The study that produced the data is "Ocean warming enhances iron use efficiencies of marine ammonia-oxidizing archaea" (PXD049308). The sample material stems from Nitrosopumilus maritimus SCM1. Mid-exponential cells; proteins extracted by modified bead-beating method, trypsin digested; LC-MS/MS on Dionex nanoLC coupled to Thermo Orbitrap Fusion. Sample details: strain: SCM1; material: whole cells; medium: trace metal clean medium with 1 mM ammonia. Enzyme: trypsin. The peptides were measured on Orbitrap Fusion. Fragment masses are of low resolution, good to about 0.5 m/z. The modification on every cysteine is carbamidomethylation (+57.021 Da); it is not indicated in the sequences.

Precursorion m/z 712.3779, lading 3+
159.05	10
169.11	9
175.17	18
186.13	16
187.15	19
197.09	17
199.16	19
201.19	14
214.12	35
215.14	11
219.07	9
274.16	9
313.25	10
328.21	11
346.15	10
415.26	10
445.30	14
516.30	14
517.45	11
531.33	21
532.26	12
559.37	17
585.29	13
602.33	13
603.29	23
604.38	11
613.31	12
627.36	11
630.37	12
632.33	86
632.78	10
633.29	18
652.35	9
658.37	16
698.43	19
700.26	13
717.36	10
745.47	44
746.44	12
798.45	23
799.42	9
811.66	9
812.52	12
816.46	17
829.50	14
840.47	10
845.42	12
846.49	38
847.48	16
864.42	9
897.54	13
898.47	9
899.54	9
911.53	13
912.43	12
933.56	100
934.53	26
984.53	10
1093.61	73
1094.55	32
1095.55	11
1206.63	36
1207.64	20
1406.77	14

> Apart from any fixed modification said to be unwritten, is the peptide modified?
No modification to report.

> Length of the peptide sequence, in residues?
Residues: 19.

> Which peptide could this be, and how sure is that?
VNPTFVASILCSTITNLER
Assignment confidence: secure

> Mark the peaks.
175.17 → y1
186.13 → a2
197.09 → b2-NH3
214.12 → b2
531.33 → y4
559.37 → b5
630.37 → a6
632.33 → y5
658.37 → b6
745.47 → y6
746.44 → y6 13C
798.45 → b8-H2O
816.46 → b8
829.50 → y7-NH3
846.49 → y7
847.48 → y7 13C
911.53 → b9-H2O
933.56 → y8
934.53 → y8 13C
1093.61 → y9
1094.55 → y9 13C
1206.63 → y10
1207.64 → y10 13C
1406.77 → y12

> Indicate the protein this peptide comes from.
Glutamyl-tRNA(Gln) amidotransferase subunit E (gatE, A9A138), residues 496 to 514.

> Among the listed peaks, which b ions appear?
b2, b5, b6 and b8.

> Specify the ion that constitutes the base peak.
What appears at m/z 933.56 is y8, namely the last 8 residues (STITNLER), charge 1+.

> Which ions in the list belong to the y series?
y1, y4, y5, y6, y7, y8, y9, y10 and y12.